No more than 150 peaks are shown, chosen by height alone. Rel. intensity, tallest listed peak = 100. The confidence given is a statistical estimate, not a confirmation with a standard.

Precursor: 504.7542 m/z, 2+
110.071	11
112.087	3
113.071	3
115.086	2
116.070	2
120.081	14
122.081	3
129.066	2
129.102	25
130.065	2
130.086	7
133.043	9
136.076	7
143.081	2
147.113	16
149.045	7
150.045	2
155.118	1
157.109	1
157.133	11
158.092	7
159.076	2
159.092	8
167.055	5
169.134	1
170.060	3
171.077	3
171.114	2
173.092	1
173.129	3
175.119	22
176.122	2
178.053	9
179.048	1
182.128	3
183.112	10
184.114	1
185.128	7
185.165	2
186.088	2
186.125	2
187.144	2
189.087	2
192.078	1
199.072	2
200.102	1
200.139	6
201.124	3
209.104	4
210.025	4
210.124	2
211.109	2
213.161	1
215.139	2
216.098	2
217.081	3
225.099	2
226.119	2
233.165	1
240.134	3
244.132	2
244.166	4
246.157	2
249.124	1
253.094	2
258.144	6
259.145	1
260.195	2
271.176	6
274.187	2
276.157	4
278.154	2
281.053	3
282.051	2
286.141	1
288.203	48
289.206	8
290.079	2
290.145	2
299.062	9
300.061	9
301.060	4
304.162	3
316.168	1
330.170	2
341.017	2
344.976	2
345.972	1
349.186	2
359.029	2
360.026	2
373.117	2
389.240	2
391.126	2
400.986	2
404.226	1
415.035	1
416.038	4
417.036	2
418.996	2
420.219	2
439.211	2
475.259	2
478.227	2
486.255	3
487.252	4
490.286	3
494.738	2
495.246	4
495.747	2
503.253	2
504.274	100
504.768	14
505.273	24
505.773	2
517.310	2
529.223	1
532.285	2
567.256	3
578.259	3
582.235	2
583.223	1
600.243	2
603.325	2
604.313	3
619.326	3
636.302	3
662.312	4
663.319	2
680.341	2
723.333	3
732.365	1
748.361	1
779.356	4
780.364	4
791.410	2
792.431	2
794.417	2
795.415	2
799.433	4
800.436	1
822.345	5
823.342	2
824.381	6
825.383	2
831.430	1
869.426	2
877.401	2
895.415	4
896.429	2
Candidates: {"LATSSAEAMK": "90%"}
Modifications: none | Elemental formula: C41H73N11O16S | Calculated mass: 1007.4957 Da | Share of listed intensity explained: 14% | Bond coverage: 8 of 9 | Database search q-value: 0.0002 | Neutral mass: 1007.494 Da | Order taken from the database: S5-A6
Fragment annotation: 147.113 y1 +K, 278.154 y2 +M, 349.186 y3 +A, 478.227 y4 +E, 636.302 y6 +SA, 723.333 y7 +S, 824.381 y8 +T, 895.415 y9 +A, 185.128 b2 +LA, 129.102 y1-H2O, 130.086 y1-NH3, 877.401 y9-H2O, 439.211 y9-H2O^2, 157.133 a2, 825.383 y8 isotope
Looks chimeric with: LGSAIM(ox)ASSR (2+), giving 171.114 b2, 175.119 y1, 258.144 b3, 420.219 y4, 567.256 y5, 680.341 y6

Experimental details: The study tests how 312 therapeutic compounds affect the metaproteomes of six ex vivo cultured human gut microbiota, looking at functional redundancy and antimicrobial resistance proteins. This deposit holds two label-free runs from the drug-screen plates. Experimental condition: organism: human gut metagenome; material: feces (ex vivo cultured gut microbiota). Peptides were generated by digestion with trypsin. Fragmentation by HCD; spectra measured on Orbitrap Exploris 480.